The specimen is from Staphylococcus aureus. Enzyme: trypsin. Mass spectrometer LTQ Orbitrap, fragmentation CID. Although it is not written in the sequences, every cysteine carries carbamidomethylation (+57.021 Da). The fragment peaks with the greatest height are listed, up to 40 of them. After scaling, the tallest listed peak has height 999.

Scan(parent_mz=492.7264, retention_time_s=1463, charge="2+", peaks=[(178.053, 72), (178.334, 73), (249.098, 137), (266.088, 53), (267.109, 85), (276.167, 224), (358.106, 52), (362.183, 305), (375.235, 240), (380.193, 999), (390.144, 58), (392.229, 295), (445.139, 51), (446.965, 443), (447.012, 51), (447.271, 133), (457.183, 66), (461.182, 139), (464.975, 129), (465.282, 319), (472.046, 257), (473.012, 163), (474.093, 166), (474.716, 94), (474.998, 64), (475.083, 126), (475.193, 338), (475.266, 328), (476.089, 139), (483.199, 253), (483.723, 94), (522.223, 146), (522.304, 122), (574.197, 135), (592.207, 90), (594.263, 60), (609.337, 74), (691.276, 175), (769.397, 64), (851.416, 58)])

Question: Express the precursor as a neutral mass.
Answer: (m/z − 1.00728) × 2 = 983.438 Da.

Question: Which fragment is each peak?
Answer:
y2 276.17
b3-H2O 358.11
y6-NH3²⁺ 362.18
y3 375.24
b4-H2O 445.14
parent-H2O²⁺ 483.72
y4 522.30
b5-H2O 592.21
y5 609.34
b6-H2O 691.28

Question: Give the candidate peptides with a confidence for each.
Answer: EDMSFVTR, 0.99